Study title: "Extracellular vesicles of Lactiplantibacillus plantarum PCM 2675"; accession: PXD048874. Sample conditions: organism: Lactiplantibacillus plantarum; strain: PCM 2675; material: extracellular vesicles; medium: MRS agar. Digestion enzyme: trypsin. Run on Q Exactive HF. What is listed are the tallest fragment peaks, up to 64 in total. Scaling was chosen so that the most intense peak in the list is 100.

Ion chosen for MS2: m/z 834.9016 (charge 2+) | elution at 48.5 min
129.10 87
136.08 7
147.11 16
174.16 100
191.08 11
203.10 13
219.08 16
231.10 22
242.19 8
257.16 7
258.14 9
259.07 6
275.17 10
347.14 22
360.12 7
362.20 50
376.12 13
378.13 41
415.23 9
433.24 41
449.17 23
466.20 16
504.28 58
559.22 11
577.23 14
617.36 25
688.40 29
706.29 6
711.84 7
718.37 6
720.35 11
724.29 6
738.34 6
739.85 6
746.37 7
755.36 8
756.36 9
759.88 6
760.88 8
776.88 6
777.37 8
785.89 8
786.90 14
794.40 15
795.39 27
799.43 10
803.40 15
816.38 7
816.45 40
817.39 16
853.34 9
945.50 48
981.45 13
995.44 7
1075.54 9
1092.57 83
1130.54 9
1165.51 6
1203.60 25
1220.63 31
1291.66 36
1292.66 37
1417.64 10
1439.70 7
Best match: TEM(ox)AQFEQALAASQK - almost certain, 99%
Mods: oxidation on M3 | Precursor error: +3.7 ppm
Fragment assignments:
129.10 87 y1-H2O+
136.08 7 ?
147.11 16 y1+
174.16 100 ?
191.08 11 M(ox)A-CO internal
203.10 13 a2+
219.08 16 M(ox)A internal
231.10 22 b2+
242.19 8 ?
257.16 7 y2-H2O+
258.14 9 y2-NH3+
259.07 6 ?
275.17 10 y2+
347.14 22 M(ox)AQ internal
360.12 7 b3-H2O+
362.20 50 y3+
376.12 13 ?
378.13 41 b3+
415.23 9 y4-H2O+
433.24 41 y4+
449.17 23 b4+
466.20 16 ?
504.28 58 y5+
559.22 11 b5-H2O+
577.23 14 b5+
617.36 25 y6+
688.40 29 y7+
706.29 6 b6-H2O+
711.84 7 ?
718.37 6 ?
720.35 11 ?
724.29 6 b6+
738.34 6 ?
739.85 6 ?
746.37 7 ?
755.36 8 ?
756.36 9 ?
759.88 6 ?
760.88 8 ?
776.88 6 ?
777.37 8 ?
785.89 8 ?
786.90 14 ?
794.40 15 ?
795.39 27 ?
799.43 10 y8-NH3+
803.40 15 ?
816.38 7 ?
816.45 40 y8+
817.39 16 ?
853.34 9 b7+
945.50 48 y9+
981.45 13 ?
995.44 7 ?
1075.54 9 y10-NH3+
1092.57 83 y10+
1130.54 9 ?
1165.51 6 b10+
1203.60 25 y11-NH3+
1220.63 31 y11+
1291.66 36 y12+
1292.66 37 y12+ isotope
1417.64 10 ?
1439.70 7 ?